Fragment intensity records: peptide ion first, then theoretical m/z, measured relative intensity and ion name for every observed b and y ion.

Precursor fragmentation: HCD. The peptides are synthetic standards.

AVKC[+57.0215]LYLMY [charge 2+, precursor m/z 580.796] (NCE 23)
- 171.113	10 [b2]
- 182.081	68 [y1]
- 299.208	1 [b3]
- 313.122	72 [y2]
- 368.197	5 [b6^2]
- 424.739	24 [b7^2]
- 426.206	11 [y3]
- 459.238	2 [b4]
- 490.259	17 [b8^2]
- 572.323	15 [b5]
- 589.269	9 [y4]
- 735.386	29 [b6]
- 848.470	100 [b7]
- 862.384	2 [y6]
- 979.510	55 [b8]
- 990.479	26 [y7]

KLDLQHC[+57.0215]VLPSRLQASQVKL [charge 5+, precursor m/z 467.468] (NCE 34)
- 132.102	18 [y1]
- 242.186	5 [b2]
- 244.166	2 [y4^2]
- 260.197	48 [y2]
- 287.682	2 [y5^2]
- 357.213	17 [b3]
- 359.265	17 [y3]
- 368.211	17 [b6^2]
- 377.228	5 [y10^3]
- 409.579	8 [y11^3]
- 448.226	100 [b7^2]
- 470.297	22 [b4]
- 483.266	3 [b12^3]
- 487.324	15 [y4]
- 497.761	77 [b8^2]
- 520.961	3 [b13^3]
- 563.647	15 [b14^3]
- 565.338	8 [y10^2]
- 574.356	6 [y5]
- 579.326	2 [y15^3]
- 587.326	6 [b15^3]
- 598.356	12 [b5]
- 613.864	82 [y11^2]
- 616.337	3 [b16^3]
- 645.393	2 [y6]
- 724.396	3 [b12^2]
- 735.415	17 [b6]
- 780.938	3 [b13^2]
- 844.967	3 [b14^2]
- 895.445	3 [b7]
- 994.514	2 [b8]

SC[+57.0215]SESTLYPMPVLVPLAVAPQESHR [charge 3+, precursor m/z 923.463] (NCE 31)
- 175.119	4 [y1]
- 248.070	10 [b2]
- 335.102	3 [b3]
- 377.186	4 [y6^2]
- 399.210	3 [y3]
- 412.704	2 [y7^2]
- 464.145	5 [b4]
- 497.757	1 [y9^2]
- 528.253	1 [y4]
- 551.177	1 [b5]
- 602.825	11 [y11^2]
- 652.224	2 [b6]
- 652.359	2 [y12^2]
- 656.311	2 [y5]
- 753.364	25 [y6]
- 765.308	4 [b7]
- 806.962	5 [y15^2]
- 824.401	17 [y7]
- 921.009	4 [y17^2]
- 923.469	17 [y8]
- 928.372	5 [b8]
- 994.506	12 [y9]
- 1002.540	7 [y18^2]
- 1107.591	5 [y10]
- 1156.465	3 [b10]
- 1204.643	100 [y11]
- 1303.712	11 [y12]
- 1352.586	2 [b12]
- 1416.796	5 [y13]
- 1612.917	5 [y15]
- 1841.010	2 [y17]

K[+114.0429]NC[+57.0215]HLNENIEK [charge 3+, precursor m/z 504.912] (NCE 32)
- 147.113	70 [y1]
- 276.155	42 [y2]
- 327.642	9 [b4^2]
- 389.239	17 [y3]
- 430.230	7 [y7^2]
- 441.206	5 [b6^2]
- 498.759	28 [y8^2]
- 503.282	28 [y4]
- 505.727	37 [b7^2]
- 517.219	5 [b3]
- 562.749	30 [b8^2]
- 578.774	53 [y9^2]
- 632.325	36 [y5]
- 635.796	94 [y10^2]
- 654.278	23 [b4]
- 746.368	100 [y6]
- 767.362	8 [b5]
- 859.452	45 [y7]
- 881.405	8 [b6]
- 996.511	15 [y8]
- 1010.447	16 [b7]
- 1124.490	15 [b8]
- 1156.542	7 [y9]

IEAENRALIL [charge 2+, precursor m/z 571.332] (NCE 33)
- 132.102	10 [y1]
- 243.134	44 [b2]
- 245.186	15 [y2]
- 314.171	5 [b3]
- 357.182	4 [b6^2]
- 392.701	16 [b7^2]
- 449.243	4 [b8^2]
- 585.408	2 [y5]
- 699.451	16 [y6]
- 713.358	6 [b6]
- 784.395	30 [b7]
- 828.494	16 [y7]
- 897.479	68 [b8]
- 899.531	100 [y8]
- 1010.563	17 [b9]
- 1028.573	36 [y9]

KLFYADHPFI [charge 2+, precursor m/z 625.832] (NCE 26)
- 132.102	2 [y1]
- 242.186	17 [b2]
- 279.170	12 [y2]
- 376.223	76 [y3]
- 389.255	10 [b3]
- 438.224	17 [b7^2]
- 486.751	10 [b8^2]
- 513.282	10 [y4]
- 552.318	6 [b4]
- 560.285	53 [b9^2]
- 623.355	5 [b5]
- 628.309	8 [y5]
- 699.346	17 [y6]
- 738.382	11 [b6]
- 862.409	33 [y7]
- 875.441	98 [b7]
- 972.494	2 [b8]
- 1009.478	100 [y8]
- 1119.562	2 [b9]
- 1122.562	52 [y9]